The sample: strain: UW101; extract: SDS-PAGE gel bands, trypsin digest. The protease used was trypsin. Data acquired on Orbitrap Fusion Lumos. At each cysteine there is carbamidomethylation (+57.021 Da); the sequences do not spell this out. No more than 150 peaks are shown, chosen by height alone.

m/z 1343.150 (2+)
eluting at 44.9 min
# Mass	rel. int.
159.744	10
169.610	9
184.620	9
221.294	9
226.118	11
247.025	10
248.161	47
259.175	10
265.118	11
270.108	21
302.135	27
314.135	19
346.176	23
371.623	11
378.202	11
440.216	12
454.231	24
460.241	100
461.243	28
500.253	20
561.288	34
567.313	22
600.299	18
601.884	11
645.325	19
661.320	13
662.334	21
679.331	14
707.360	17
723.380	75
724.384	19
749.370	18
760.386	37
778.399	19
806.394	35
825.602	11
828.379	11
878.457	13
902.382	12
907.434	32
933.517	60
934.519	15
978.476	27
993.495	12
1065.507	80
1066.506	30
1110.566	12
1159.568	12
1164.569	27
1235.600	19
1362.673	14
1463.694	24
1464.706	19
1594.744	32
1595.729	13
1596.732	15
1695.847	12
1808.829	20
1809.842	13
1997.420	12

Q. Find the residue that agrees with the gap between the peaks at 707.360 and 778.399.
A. It works out to 71.039, which fits alanine (A) (residue mass 71.037).

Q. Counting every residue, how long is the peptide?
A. Peptide length = 26 residues.

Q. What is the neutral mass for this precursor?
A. 2684.285 Da, obtained as 2 × (m/z − 1.00728).

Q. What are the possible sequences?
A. VTYLTEAVDVMNNAVSATGSTTPDTK, 0.99

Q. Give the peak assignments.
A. 248.161 = y2; 265.118 = internal TY; 302.135 = internal TEA; 314.135 = internal TPD; 346.176 = b3-H2O; 378.202 = internal TYL; 460.241 = y4; 461.243 = y4 13C; 561.288 = y5; 662.334 = y6; 707.360 = b6; 749.370 = y7; 760.386 = b7-H2O; 778.399 = b7; 806.394 = y8; 907.434 = y9; 978.476 = y10; 1065.507 = y11; 1066.506 = y11 13C; 1164.569 = y12; 1235.600 = y13; 1463.694 = y15; 1464.706 = y15 13C; 1594.744 = y16; 1808.829 = y18; 1809.842 = y18 13C

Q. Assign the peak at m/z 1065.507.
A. m/z 1065.507, ion y11, the last 11 residues (SATGSTTPDTK), charge 1+.

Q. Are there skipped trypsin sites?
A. Zero missed sites.

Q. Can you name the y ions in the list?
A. y2, y4, y5, y6, y7, y8, y9, y10, y11, y12, y13, y15, y16 and y18.